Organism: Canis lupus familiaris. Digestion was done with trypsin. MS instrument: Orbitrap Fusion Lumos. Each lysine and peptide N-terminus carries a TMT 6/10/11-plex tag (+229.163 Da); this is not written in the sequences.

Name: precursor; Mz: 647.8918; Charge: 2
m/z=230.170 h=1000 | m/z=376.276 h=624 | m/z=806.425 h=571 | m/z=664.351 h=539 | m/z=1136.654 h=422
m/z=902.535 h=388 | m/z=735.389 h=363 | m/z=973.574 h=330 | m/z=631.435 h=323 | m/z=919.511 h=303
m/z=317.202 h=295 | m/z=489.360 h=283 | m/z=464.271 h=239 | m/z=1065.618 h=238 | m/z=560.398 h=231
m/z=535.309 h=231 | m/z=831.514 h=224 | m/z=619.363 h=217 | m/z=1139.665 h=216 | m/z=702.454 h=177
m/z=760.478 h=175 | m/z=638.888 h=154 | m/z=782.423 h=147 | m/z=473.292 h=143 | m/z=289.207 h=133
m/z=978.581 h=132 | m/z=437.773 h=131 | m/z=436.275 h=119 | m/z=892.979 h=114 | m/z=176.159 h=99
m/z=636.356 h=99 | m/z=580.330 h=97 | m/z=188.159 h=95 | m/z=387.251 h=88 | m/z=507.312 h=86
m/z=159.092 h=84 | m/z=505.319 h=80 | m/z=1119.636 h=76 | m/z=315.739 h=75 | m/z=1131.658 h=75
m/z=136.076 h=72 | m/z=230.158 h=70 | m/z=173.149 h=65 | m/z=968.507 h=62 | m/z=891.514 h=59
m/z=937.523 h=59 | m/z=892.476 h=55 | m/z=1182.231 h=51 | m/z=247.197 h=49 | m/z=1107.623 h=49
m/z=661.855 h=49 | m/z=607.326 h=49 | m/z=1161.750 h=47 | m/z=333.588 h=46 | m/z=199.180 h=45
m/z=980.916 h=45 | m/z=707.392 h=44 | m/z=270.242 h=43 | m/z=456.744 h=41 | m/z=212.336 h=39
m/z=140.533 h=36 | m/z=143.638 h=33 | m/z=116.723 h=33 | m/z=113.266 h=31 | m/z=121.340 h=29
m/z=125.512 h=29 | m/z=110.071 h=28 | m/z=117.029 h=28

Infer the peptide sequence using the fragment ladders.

Precursor neutral mass is 1293.769 Da (m/z 647.8918, charge state 2+).

Start at 19.018 (water plus a proton) and follow the y series from the C-terminus:
y1 376.276: +357.258 = K(+229.16)
y2 489.360: +113.084 = L/I
y3 560.398: +71.038 = A
y4 631.435: +71.037 = A
y5 760.478: +129.043 = E
y6 831.514: +71.036 = A
y7 978.581: +147.067 = F
MH+ exceeds the last y ion by 316.20, corresponding to S with the terminal +229.16

b ladder (N-terminus first), start = proton (1.007):
b1 317.202: +316.195 = S with the terminal +229.16
b2 464.271: +147.069 = F
b3 535.309: +71.038 = A
b4 664.351: +129.042 = E
b5 735.389: +71.038 = A
b6 806.425: +71.036 = A
b7 919.511: +113.086 = L/I
Delta mass, final b ion to full peptide (MH+ minus water): 357.25 = K(+229.16)

This spectrum was matched to SFAEAAIK, which has a computed mass of 1293.770 Da. The masses do not tell L from I, so that choice is not read from the ladders.

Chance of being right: 99%
Peak assignments:
376.276	y1+
489.360	y2+
560.398	y3+
631.435	y4+
760.478	y5+
831.514	y6+
978.581	y7+
317.202	b1+
464.271	b2+
535.309	b3+
664.351	b4+
735.389	b5+
806.425	b6+
919.511	b7+
289.207	a1+
436.275	a2+
507.312	a3+
636.356	a4+
707.392	a5+
891.514	a7+
638.888	precursor-H2O++
230.170	cleaved tag